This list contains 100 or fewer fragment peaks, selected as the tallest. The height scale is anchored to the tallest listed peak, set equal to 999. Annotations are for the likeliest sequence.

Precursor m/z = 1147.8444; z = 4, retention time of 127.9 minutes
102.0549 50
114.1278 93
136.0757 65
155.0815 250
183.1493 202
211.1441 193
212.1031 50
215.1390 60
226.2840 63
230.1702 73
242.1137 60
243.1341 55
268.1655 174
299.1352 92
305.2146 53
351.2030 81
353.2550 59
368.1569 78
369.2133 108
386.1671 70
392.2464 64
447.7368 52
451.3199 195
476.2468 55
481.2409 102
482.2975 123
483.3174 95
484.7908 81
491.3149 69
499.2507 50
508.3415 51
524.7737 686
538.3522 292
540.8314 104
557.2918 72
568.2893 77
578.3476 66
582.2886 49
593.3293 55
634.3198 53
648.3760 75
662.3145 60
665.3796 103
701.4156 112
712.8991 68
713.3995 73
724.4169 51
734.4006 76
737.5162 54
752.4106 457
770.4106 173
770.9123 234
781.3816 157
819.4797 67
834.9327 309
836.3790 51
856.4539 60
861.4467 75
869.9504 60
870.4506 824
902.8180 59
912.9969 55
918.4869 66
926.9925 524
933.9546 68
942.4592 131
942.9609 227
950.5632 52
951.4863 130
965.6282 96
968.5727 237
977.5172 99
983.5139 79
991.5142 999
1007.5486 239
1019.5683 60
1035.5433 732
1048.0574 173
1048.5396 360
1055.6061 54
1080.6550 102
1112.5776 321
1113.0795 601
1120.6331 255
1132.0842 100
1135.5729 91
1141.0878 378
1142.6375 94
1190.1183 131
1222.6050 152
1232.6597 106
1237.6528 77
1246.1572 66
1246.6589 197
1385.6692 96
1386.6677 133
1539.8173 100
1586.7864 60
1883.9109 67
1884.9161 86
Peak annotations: 451.3199 (y1), 538.3522 (y2), 781.3816 (y3), 447.7368 (y4 2+), 951.4863 (y5), 476.2468 (y5 2+), 1048.5396 (y6), 524.7737 (y6 2+), 1135.5729 (y7), 568.2893 (y7 2+), 1222.6050 (y8), 1385.6692 (y9), 1883.9109 (y15), 942.4592 (y15 2+), 737.5162 (b1), 965.6282 (b3), 483.3174 (b3 2+), 1080.6550 (b4), 540.8314 (b4 2+), 648.3760 (b6 2+), 712.8991 (b7 2+), 1539.8173 (b8), 770.4106 (b8 2+), 834.9327 (b9 2+), 870.4506 (b10 2+), 926.9925 (b11 2+), 991.5142 (b12 2+), 1048.0574 (b13 2+), 1112.5776 (b14 2+), 1141.0878 (b15 2+), 1246.1572 (b17 2+), 933.9546 (y15-NH3 2+), 861.4467 (b10-H2O 2+), 918.4869 (b11-NH3 2+), 1132.0842 (b15-H2O 2+), 1237.6528 (b17-NH3 2+), 155.0815 (internal GP), 183.1493 (internal PL-CO), 211.1441 (internal PL), 215.1390 (internal IT), 242.1137 (internal PGS), 243.1341 (internal LE), 268.1655 (internal GPL), 299.1352 (internal PGSG), 369.2133 (internal ITPG), 386.1671 (internal PGSGS), 499.2507 (internal PGSGSI), 102.0549 (immonium E), 136.0757 (immonium Y), 305.2146 (intact tag), 713.3995 (b7 2+ isotope), 770.9123 (b8 2+ isotope), 942.9609 (y15 2+ isotope), 1113.0795 (b14 2+ isotope), 1386.6677 (y9 isotope), 1884.9161 (y15 isotope)
Peptide candidates: {"(tmtpro)-K(tmtpro)LDDQSEDEALELEGPLITPGSGSIYSSPGLY(ph)SK(tmtpro)": 0.99}
PTMs: a TMTpro tag on the N-terminus, a TMTpro tag on K1, phosphorylation on Y32 and a TMTpro tag on K34 | Mass error: +3.1 ppm | Share of listed intensity explained: 68% | Backbone bonds with an ion: 24 of 33 | Organism: Homo sapiens | Neutral mass: 4587.348 Da | Stretches of unproven order: L2-D3, Q5-S6, P16-L17, I18-T19, P20-I25

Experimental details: Origin (species): Homo sapiens. Sample conditions: material: cultured cancer cells; medium: RPMI-1640 with 10% FBS; extract: phosphotyrosine peptide immunoprecipitation then Fe-NTA enrichment. Digested with trypsin. The mass spectrometer used was Orbitrap Exploris 480, with HCD as the fragmentation method.